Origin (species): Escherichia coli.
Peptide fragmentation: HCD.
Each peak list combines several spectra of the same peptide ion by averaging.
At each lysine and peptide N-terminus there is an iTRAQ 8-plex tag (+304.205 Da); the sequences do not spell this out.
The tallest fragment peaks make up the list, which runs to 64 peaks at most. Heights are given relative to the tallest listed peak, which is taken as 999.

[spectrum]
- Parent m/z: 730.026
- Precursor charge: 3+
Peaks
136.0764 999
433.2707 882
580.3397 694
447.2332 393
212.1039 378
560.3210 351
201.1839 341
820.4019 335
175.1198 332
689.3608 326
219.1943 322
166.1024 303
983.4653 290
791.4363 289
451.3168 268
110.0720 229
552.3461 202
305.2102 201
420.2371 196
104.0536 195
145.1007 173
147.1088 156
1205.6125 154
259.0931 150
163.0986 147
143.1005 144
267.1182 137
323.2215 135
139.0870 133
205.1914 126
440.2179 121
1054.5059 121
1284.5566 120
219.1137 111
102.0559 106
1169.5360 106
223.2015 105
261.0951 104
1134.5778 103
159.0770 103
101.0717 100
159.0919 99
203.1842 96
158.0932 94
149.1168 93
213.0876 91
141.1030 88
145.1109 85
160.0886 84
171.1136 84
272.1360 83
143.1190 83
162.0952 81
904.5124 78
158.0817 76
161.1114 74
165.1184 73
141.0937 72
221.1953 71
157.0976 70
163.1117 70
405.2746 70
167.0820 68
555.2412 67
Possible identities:
* QFPNIDN(deam)AYMELGTNR (99%)
Modified residues: deamidation on N7
Molecular formula: C88[13C]7H146N25[15N]O31S
Calculated monoisotopic mass: 2187.0573 Da
Matched intensity: 63%
Bond coverage: 12 of 15
Protein match: Glutamine-binding periplasmic protein (glnH, P0AEQ3)
Protein's organism: Escherichia coli
Peak identities: 175.1198 y1+ | 447.2332 y4+ | 560.3210 y5+ | 689.3608 y6+ | 820.4019 y7+ | 983.4653 y8+ | 1054.5059 y9+ | 1169.5360 y10+ | 1284.5566 y11+ | 433.2707 b1+ | 580.3397 b2+ | 791.4363 b4+ | 904.5124 b5+ | 1134.5778 b7+ | 1205.6125 b8+ | 158.0932 y1-NH3+ | 272.1360 y2-NH3+ | 405.2746 a1+ | 552.3461 a2+ | 143.1190 internal LG-CO | 159.0770 internal GT | 171.1136 internal LG | 212.1039 internal PN | 261.0951 internal ME | 440.2179 internal PNID | 555.2412 internal PNIDN(deam) | 101.0717 imm(Q) | 102.0559 imm(E) | 104.0536 imm(M) | 136.0764 imm(Y) | 305.2102 cleaved tag